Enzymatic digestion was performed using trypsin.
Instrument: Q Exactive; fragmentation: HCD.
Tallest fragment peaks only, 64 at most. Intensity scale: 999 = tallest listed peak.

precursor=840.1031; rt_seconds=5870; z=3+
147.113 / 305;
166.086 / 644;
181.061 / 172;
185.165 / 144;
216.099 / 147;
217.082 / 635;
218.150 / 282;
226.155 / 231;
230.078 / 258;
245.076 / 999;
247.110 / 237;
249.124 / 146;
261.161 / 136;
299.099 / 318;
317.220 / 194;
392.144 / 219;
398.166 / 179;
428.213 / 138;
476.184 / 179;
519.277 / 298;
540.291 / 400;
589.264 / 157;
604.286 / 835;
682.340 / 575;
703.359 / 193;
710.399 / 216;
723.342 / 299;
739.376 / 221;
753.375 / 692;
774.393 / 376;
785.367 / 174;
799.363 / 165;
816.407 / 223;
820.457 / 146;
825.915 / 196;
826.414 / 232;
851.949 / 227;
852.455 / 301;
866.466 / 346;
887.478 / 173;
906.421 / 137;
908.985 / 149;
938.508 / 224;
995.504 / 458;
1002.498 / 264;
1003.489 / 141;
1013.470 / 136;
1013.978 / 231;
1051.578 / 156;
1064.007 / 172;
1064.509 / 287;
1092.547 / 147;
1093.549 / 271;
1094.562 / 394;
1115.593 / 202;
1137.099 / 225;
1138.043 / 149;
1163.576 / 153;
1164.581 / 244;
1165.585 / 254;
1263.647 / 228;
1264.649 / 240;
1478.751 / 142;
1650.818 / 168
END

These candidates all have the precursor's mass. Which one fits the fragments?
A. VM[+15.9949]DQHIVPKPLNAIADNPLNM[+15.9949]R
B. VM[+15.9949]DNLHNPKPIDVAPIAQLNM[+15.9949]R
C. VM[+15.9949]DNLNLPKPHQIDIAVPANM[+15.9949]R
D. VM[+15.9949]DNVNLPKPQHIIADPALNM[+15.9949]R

VM[+15.9949]DNLNLPKPHQIDIAVPANM[+15.9949]R, choice C. How many b and y ions does each candidate match? 1 for A, 3 for B, 12 for C and 2 for D.

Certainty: near certain, 99%
Annotation:
mz,ion
247.110,b2+
476.184,b4+
540.291,y5-CH4SO+
589.264,b5+
604.286,y5+
682.340,y12-NH3++
703.359,y6+
739.376,y13++
774.393,y7+
799.363,b7-NH3+
816.407,b7+
851.949,y15++
852.455,y15++ iso1
887.478,y8+
938.508,y9-CH4SO+
1002.498,y9+
1115.593,y10+
1163.576,b21-H2O++